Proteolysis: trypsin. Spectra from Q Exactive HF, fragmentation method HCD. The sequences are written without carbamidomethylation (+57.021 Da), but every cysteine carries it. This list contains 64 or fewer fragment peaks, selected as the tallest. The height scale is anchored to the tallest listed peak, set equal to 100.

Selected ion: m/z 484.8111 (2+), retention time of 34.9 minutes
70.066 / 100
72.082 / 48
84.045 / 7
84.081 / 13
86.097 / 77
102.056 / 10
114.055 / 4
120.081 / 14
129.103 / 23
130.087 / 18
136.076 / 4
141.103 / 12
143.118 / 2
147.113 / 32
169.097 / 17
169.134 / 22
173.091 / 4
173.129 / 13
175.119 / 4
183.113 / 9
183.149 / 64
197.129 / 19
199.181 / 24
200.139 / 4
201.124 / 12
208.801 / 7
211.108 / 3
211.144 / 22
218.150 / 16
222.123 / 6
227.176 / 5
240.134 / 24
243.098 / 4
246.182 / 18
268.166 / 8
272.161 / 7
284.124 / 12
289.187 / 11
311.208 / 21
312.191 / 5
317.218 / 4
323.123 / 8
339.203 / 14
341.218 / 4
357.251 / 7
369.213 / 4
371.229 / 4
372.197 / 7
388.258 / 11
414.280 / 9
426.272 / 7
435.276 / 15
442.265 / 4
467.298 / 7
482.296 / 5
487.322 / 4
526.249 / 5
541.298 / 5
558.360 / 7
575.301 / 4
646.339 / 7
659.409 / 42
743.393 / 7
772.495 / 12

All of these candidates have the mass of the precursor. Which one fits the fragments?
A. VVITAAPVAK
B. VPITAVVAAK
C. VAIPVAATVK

B fits best. The b and y ions that match come to 4 for A, 11 for B and 3 for C.

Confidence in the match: high
Interpreted peaks: 147.113 is y1 +K, 218.150 is y2 +A, 289.187 is y3 +A, 388.258 is y4 +V, 487.322 is y5 +V, 558.360 is y6 +A, 659.409 is y7 +T, 772.495 is y8 +I, 435.276 is y9^2 +P, 197.129 is b2 +VP, 482.296 is b5 +ITA, 129.103 is y1-18, 130.087 is y1-17, 200.139 is y2-18, 201.124 is y2-17, 272.161 is y3-17, 371.229 is y4-17, 426.272 is y9-18^2, 169.134 is a2, 173.091 is int. TA, 183.149 is int. PI-28, 211.144 is int. PI, 312.191 is int. PIT, 341.218 is int. AVVA, 70.066 is immonium P, 72.082 is immonium V, 84.081 is immonium K-17, 86.097 is immonium L/I